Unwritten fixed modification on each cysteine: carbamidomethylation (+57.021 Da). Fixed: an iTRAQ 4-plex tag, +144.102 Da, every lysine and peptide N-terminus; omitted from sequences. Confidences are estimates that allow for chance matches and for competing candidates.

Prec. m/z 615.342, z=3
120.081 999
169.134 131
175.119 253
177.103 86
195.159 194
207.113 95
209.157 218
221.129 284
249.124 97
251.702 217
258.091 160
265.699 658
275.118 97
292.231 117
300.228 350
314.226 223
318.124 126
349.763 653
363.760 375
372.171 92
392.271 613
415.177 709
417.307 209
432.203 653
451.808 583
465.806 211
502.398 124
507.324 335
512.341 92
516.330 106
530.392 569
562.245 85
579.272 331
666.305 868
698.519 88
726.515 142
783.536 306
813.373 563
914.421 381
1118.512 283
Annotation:
  175.119 y1 +R
  432.203 y3 +PC
  579.272 y4 +F
  666.305 y5 +S
  813.373 y6 +F
  914.421 y7 +T
  1118.512 y9 +GF
  417.307 b1 +K
  209.157 b1^2
  530.392 b2 +L
  265.699 b2^2
  314.226 b3^2 +P
  726.515 b4 +V
  363.760 b4^2
  783.536 b5 +G
  392.271 b5^2
  465.806 b6^2 +F
  516.330 b7^2 +T
  318.124 y2-NH3
  415.177 y3-NH3
  562.245 y4-NH3
  507.324 b7-H2O^2
  502.398 a2
  698.519 a4
  221.129 FT-CO internal
  249.124 FT internal
  258.091 PC internal
  120.081 imm. F
Hits:
  KLPVGFTFSFPCR - 99%
Matched intensity: 79%; Cleavages seen: 11 of 12; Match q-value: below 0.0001; Neutral mass: 1843.004 Da; Order taken from the database: P11-C12

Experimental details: The sample analysed here came from Mus musculus. Experimental condition: material: sperm; itraq mix: Cmtm4 knockout and wild type. Proteolysis was carried out with trypsin. The instrument in this experiment was Q Exactive.